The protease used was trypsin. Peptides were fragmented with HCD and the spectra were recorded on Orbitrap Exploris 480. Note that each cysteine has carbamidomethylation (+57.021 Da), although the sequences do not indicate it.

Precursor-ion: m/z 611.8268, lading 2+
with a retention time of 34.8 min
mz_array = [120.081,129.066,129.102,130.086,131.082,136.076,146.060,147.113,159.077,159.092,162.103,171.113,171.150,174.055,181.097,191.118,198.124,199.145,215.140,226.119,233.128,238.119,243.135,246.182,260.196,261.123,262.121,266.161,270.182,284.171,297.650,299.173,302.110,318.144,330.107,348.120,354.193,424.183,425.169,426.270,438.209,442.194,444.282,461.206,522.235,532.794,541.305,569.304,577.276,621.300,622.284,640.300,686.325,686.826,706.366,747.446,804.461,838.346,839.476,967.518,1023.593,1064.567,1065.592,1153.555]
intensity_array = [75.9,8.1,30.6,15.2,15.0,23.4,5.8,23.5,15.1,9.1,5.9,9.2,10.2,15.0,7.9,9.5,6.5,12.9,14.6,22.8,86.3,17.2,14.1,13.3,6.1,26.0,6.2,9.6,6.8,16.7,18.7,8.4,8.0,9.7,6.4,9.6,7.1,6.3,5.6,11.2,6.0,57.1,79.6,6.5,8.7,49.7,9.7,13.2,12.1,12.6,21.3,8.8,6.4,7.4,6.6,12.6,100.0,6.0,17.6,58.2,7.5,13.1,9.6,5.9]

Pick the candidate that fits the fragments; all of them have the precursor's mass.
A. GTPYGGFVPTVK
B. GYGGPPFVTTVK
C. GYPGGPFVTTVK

Option A, GTPYGGFVPTVK.

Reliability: 0.99
Assigned peaks:
m/z 147.113: y(1)
m/z 246.182: y(2)
m/z 444.282: y(4)
m/z 747.446: y(7)
m/z 804.461: y(8)
m/z 967.518: y(9)
m/z 532.794: y(10) 2+
m/z 159.077: b(2)
m/z 129.102: y(1)-H2O
m/z 130.086: y(1)-NH3
m/z 426.270: y(4)-H2O
m/z 238.119: b(3)-H2O
m/z 131.082: a(2)
m/z 233.128: internal PY-CO
m/z 261.123: internal PY
m/z 262.121: internal GGF
m/z 318.144: internal PYG
m/z 522.235: internal PYGGF
m/z 621.300: internal PYGGFV
m/z 120.081: imm. F
m/z 136.076: imm. Y